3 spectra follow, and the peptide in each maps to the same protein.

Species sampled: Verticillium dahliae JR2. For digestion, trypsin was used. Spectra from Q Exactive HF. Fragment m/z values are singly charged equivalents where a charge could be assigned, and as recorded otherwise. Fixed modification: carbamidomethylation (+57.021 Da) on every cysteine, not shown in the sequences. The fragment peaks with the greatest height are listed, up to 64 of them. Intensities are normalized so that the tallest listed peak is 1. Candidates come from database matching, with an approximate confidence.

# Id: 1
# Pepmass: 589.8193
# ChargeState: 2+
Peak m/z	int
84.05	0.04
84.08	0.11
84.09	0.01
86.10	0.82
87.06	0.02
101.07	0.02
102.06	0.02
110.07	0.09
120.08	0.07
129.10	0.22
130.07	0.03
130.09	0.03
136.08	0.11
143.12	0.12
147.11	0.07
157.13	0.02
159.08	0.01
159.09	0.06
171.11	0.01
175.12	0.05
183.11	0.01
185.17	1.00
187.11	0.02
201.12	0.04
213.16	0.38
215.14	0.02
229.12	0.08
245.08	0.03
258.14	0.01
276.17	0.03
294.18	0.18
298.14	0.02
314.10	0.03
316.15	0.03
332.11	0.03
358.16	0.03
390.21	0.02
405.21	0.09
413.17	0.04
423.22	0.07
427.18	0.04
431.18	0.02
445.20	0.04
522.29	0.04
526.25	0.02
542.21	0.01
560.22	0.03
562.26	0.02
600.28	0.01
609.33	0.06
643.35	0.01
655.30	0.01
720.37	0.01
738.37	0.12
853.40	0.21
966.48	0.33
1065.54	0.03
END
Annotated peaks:
mz,ion
147.11,y1 +K
294.18,y2 +F
423.22,y3 +E
522.29,y4 +V
609.33,y5 +S
738.37,y6 +E
853.40,y7 +D
966.48,y8 +I
1065.54,y9 +V
213.16,b2 +LV
129.10,y1-H2O
130.09,y1-NH3
276.17,y2-H2O
405.21,y3-H2O
185.17,a2
187.11,int. SV
201.12,int. ID-CO
229.12,int. ID
245.08,int. DE
298.14,int. ESV-H2O
314.10,int. DES-H2O
316.15,int. ESV
332.11,int. DES
358.16,int. IDE
431.18,int. DESV
445.20,int. IDES
84.05,imm(E-H2O)
84.08,imm(K-NH3)
86.10,imm(L/I)
102.06,imm(E)
120.08,imm(F)
Proposed peptides:
#1 LVIDESVEFK (prob. 99%)

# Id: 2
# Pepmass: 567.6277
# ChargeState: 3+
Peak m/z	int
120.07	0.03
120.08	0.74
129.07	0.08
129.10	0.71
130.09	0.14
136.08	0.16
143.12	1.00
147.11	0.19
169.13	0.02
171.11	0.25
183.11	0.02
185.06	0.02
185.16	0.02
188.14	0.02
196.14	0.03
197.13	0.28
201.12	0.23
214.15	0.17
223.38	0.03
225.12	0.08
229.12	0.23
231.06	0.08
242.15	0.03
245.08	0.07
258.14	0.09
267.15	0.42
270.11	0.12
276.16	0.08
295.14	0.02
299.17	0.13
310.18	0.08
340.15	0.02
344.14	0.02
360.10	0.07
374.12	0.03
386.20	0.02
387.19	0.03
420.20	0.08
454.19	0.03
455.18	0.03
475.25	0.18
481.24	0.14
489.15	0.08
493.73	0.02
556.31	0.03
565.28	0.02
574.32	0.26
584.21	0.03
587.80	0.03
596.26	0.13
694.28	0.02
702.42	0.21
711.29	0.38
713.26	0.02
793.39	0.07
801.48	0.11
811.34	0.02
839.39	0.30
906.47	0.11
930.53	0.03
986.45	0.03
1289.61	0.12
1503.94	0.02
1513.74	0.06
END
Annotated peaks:
mz,ion
147.11,y1 +K
276.16,y2 +E
475.25,y4 +AQ
574.32,y5 +V
702.42,y6 +K
801.48,y7 +V
930.53,y8 +E
587.80,y10²⁺ +DE
1289.61,y11 +D
171.11,b2 +GL
299.17,b3 +Q
129.10,y1-H2O
130.09,y1-NH3
258.14,y2-H2O
386.20,y3-H2O
387.19,y3-NH3
556.31,y5-H2O
1513.74,y13-NH3
143.12,a2
360.10,int. DDE
374.12,int. DEE
489.15,int. DDEE
Proposed peptides:
#1 GLQIDDEEVKVAQEK (prob. 99%)

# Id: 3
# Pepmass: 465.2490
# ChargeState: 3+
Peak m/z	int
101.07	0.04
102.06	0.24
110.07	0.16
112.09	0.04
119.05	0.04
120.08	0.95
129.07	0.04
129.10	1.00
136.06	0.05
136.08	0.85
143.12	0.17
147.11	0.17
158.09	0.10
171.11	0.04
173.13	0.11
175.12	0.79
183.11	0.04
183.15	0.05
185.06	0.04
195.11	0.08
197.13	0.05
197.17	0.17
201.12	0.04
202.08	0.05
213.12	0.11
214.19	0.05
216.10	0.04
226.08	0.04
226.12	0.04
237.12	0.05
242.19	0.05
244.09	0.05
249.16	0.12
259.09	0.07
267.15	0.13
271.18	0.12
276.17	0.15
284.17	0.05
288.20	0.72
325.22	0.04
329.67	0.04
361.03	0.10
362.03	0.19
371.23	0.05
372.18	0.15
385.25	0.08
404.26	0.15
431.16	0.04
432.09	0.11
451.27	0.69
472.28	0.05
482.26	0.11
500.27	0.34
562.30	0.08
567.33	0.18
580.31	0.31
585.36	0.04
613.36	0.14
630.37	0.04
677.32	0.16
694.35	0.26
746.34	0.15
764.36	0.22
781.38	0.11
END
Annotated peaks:
mz,ion
175.12,y1 +R
288.20,y2 +I
451.27,y3 +Y
580.31,y4 +E
694.35,y5 +N
781.38,y6 +S
242.19,b2 +KI
371.23,b3 +E
500.27,b4 +E
613.36,b5 +L
158.09,y1-NH3
271.18,y2-NH3
562.30,y4-H2O
677.32,y5-NH3
764.36,y6-NH3
482.26,b4-H2O
214.19,a2
472.28,a4
585.36,a5
173.13,int. LS-CO
183.11,int. LS-H2O
201.12,int. LS
202.08,int. SN
216.10,int. NE-CO
226.08,int. NE-H2O
244.09,int. NE
259.09,int. EE
372.18,int. IEE
102.06,imm(E)
112.09,imm(R-NH3)
136.08,imm(Y)
Proposed peptides:
#1 KIEELSNEYIR (prob. 99%)

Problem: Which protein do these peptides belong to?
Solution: Alanine--tRNA ligase (ALA1, A0A2J8DPF8).

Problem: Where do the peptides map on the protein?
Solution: GLQIDDEEVKVAQEK (438-452), LVIDESVEFK (547-556), KIEELSNEYIR (647-657).

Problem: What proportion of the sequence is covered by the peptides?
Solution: 36 out of 956 residues (4%).